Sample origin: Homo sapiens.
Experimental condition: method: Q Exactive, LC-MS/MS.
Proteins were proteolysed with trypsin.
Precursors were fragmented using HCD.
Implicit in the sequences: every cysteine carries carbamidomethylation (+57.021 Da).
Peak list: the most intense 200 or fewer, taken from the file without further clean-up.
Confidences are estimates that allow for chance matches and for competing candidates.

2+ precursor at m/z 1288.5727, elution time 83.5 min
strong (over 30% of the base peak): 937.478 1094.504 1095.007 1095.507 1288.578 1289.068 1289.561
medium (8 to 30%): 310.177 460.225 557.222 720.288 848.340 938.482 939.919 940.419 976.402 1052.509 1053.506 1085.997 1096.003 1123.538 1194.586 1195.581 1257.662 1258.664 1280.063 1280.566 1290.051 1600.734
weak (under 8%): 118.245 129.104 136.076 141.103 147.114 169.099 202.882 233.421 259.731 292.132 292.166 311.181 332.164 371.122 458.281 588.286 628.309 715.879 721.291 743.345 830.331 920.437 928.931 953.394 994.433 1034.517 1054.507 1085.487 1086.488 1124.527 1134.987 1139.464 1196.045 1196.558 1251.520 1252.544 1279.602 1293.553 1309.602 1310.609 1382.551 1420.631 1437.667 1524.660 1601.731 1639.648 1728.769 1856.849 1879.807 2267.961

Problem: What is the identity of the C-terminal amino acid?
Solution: K, lysine.

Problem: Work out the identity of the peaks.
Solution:
147.114,y1+ +K
310.177,y2+ +Y
937.478,y7+
1052.509,y8+ +N[Deamidated]
1123.538,y9+ +A
1194.586,y10+ +A
1309.602,y11+ +D
1437.667,y12+ +Q
1600.734,y13+ +Y
1728.769,y14+ +Q
1856.849,y15+ +Q
928.931,y15++
1094.504,y18++ +PAY
557.222,b6+
720.288,b7+ +Y
848.340,b8+ +Q
976.402,b9+ +Q
1139.464,b10+ +Y
1382.551,b12+ +QD
1639.648,b15+ +AAN[Deamidated]
129.104,y1-H2O+
292.166,y2-H2O+
920.437,y7-NH3+
1420.631,y12-NH3+
1085.487,y18-H2O++
1085.997,y18-NH3++
1251.520,y21-NH3++
371.122,b4-H2O+
830.331,b8-H2O+
1280.063,p-NH3++
141.103,PA-CO internal
169.099,PA internal
292.132,YQ internal
332.164,PAY internal
136.076,imm Y
311.181,y2+ M+1
721.291,b7+ M+1
938.482,y7+ M+1
1053.506,y8+ M+1
1054.507,y8+ M+2
1095.007,y18++ M+1
1095.507,y18++ M+2
1096.003,y18++ M+3
1195.581,y10+ M+1
1280.566,p-NH3++ M+1
1310.609,y11+ M+1
1601.731,y13+ M+1

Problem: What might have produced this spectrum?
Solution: GESDPAYQQYQDAAN[Deamidated]NLREDYK
Confidence: 99%

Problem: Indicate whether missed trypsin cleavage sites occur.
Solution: Uncut after R18; total 1.

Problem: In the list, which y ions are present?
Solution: y1, y2, y7, y8, y9, y10, y11, y12, y13, y14, y15 and y18.